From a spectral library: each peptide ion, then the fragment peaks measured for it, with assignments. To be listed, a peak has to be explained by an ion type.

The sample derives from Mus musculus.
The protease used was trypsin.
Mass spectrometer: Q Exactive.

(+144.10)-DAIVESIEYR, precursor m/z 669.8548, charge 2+
136.076,323 Y immonium;
145.108,325 whole tag;
158.092,272 y1-NH3;
173.128,92 int SI-CO;
175.119,841 y1;
201.123,143 int SI;
260.136,614 b1;
303.178,202 a2;
316.149,118 int VES;
321.155,231 y2-NH3;
330.165,83 int ESI;
331.173,922 b2;
338.182,1000 y2;
416.262,499 a3;
444.257,855 b3;
543.326,252 b4;
580.307,99 y4;
667.341,488 y5;
672.369,170 b5;
741.389,166 b6-H2O;
759.401,148 b6;
796.383,464 y6;
895.452,886 y7;
1008.536,273 y8;
1079.573,691 y9
Confidence: secure, 99%

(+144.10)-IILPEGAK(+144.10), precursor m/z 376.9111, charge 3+
145.108,563 whole tag;
183.149,213 int LP-CO;
199.108,138 int PE-CO;
211.144,232 int LP;
227.103,108 int PE;
230.198,197 a1;
258.193,679 b1;
291.215,873 y1;
343.283,78 a2;
362.252,248 y2;
371.277,1000 b2;
419.274,760 y3;
456.367,178 a3;
484.362,700 b3;
530.306,422 y4-H2O;
548.317,173 y4
Confidence: secure, 99%